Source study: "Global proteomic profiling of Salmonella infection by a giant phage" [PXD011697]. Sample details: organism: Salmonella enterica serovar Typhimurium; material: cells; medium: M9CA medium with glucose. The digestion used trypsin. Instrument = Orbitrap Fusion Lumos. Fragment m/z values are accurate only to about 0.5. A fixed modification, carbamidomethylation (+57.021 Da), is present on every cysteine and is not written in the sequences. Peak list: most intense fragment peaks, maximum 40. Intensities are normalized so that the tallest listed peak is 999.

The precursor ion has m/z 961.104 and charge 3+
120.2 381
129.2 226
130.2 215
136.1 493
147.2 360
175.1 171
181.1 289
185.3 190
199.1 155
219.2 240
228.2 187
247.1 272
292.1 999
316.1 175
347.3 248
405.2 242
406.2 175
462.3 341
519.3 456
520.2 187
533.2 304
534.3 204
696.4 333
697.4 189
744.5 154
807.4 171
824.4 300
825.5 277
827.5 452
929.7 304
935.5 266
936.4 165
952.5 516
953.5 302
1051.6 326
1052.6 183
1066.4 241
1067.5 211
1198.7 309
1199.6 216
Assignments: y1 147.2 | y3 347.3 | y4 462.3 | y5 533.2 | y6 696.4 | y7 824.4 | y8 952.5 | y9 1051.6 | y10 1198.7 | b2 292.1 | b3 405.2 | b4 519.3 | b6 744.5 | y1-H2O 129.2 | y2-H2O 228.2 | y7-NH3 807.4 | y8-NH3 935.5 | imm(F) 120.2 | imm(Y) 136.1 | b4 iso1 520.2 | y6 iso1 697.4 | y8-NH3 iso1 936.4 | y8 iso1 953.5 | y9 iso1 1052.6 | y10 iso1 1199.6
Top candidate: YQINPQGMDTSSM(+15.99)DVFVQQYADTVK
Confidence: low
Alternatives: YQINPQGM(+15.99)DTSSMDVFVQQYADTVK, low
The site of the modification is ambiguous.
Measured neutral mass: 2880.290 Da